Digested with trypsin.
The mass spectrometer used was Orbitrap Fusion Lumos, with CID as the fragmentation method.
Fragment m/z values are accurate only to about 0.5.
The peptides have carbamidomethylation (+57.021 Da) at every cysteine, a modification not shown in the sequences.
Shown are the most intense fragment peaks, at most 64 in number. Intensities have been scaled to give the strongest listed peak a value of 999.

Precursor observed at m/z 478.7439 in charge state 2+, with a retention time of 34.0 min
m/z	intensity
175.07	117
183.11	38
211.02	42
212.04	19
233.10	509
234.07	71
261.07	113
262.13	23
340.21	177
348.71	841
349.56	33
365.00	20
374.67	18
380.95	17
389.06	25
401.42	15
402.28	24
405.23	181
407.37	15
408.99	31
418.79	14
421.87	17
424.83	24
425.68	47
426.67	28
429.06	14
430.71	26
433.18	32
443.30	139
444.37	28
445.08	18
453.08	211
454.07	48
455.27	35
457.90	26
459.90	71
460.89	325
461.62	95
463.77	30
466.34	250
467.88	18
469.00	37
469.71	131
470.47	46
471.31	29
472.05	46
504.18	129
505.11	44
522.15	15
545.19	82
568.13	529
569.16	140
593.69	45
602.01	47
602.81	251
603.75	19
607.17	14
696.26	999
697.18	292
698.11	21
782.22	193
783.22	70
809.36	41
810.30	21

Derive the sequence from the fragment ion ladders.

Precursor m/z 478.7439 at 2+ works out to 955.473 Da neutral mass.

Take water plus a proton (19.018) as the start and read the y series from the C-terminus:
y1 175.07: +156.05 = R
y3 453.08: +278.01 = a gap (could be D + Y, or F + M, or M + M(+15.99), in either order)
y4 568.13: +115.05 = D
y5 696.26: +128.13 = K/Q
y6 809.36: +113.10 = L/I
Step from the final y ion to the whole peptide (MH+): 147.12 = F

With a proton (1.007) as the starting point, the b ladder from the N-terminus reads:
b2 261.07: +260.06 = a gap (could be E + M, or F + L/I, or L/I + M(+15.99), or P + Y, in either order)
b3 389.06: +127.99 = K/Q
b4 504.18: +115.12 = D
b6 782.22: +278.04 = a gap (could be D + Y, or F + M, or M + M(+15.99), in either order)
Interval from the last b ion to the full peptide (MH+ less H2O): 156.25 = R

That gives FL(K/Q)D[gap 278.04]R; these steps do not settle the rest. Leu and Ile weigh the same, so both are written L.

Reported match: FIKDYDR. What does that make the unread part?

Gap 278.04 -> YD (278.090)
Calculated mass 955.476 Da; observed 955.473 Da.

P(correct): 95%
Annotation:
175.07 → y1
233.10 → a2
261.07 → b2
348.71 → y5++
389.06 → b3
405.23 → y6++
453.08 → y3
454.07 → y3 isotope
469.71 → precursor-H2O++
504.18 → b4
505.11 → b4 isotope
568.13 → y4
569.16 → y4 isotope
696.26 → y5
697.18 → y5 isotope
782.22 → b6
783.22 → b6 isotope
809.36 → y6
810.30 → y6 isotope